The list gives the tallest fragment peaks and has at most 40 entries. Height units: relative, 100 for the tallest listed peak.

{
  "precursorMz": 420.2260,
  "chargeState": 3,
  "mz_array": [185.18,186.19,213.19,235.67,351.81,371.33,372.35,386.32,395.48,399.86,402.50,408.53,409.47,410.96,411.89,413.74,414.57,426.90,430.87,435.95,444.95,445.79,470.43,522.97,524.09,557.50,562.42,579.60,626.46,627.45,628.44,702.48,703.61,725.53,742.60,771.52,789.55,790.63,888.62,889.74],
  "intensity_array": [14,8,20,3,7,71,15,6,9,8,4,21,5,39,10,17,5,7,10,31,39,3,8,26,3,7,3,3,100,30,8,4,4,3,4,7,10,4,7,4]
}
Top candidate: IKEDDTSVPVR
Est. probability: 90%
Molecular formula: C53H91N15O20 | Matched intensity: 34% | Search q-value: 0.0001 | Stretches of unproven order: I1-T6, V8-R11
Peak labels:
mz,ion
470.43,y4
557.50,y5
702.48,b6
351.81,b6 2+
789.55,b7
395.48,b7 2+
771.52,b7-H2O
386.32,b7-H2O 2+
371.33,y3 or b3
435.95,b8-H2O 2+ or y8-H2O 2+
444.95,y8 2+ or b8 2+
790.63,b7 iso1

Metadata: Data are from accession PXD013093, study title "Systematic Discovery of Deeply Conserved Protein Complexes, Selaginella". Species sampled: Selaginella moellendorffii. Sample conditions: run type: fraction series; material: green tissue; extract: native protein extract, size exclusion chromatography; fraction: SEC fraction 26. Proteins were cut into peptides with trypsin. Data were collected on Orbitrap Fusion Lumos. Fragment masses are of low resolution, good to about 0.5 m/z.